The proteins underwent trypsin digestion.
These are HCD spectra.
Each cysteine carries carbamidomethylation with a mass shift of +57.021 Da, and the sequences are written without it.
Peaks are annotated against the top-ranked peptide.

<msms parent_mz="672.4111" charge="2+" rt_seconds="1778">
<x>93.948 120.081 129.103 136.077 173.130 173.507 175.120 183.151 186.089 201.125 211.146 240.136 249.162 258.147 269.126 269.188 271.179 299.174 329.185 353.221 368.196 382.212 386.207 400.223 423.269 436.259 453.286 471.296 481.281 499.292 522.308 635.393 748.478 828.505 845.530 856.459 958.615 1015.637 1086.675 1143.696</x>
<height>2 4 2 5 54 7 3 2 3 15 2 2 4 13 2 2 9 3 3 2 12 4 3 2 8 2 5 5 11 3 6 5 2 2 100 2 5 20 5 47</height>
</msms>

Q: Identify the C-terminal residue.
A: Arginine, symbol R.

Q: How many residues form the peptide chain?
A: Peptide length = 13 residues.

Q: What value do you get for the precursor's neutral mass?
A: Subtract 1.00728 from the m/z and multiply the result by 2: 1342.808 Da.

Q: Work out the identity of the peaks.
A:
175.120 → y1
522.308 → y4
635.393 → y5
748.478 → y6
845.530 → y7
423.269 → y7²⁺
958.615 → y8
1015.637 → y9
1086.675 → y10
1143.696 → y11
201.125 → b2
258.147 → b3
329.185 → b4
386.207 → b5
499.292 → b6
271.179 → y2-NH3
828.505 → y7-NH3
471.296 → y8-NH3²⁺
240.136 → b3-H2O
368.196 → b5-H2O
481.281 → b6-H2O
173.130 → a2
183.151 → int. LP-CO
186.089 → int. GAG
211.146 → int. LP
299.174 → int. GAGL
120.081 → immonium F

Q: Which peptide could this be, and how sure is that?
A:
#1 TVGAGLPIISFLR | firm, 99%

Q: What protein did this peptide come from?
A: Homoserine dehydrogenase (HOM6, P31116), residues 145 to 157.

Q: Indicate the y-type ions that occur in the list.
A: y1, y4, y5, y6, y7, y8, y9, y10 and y11.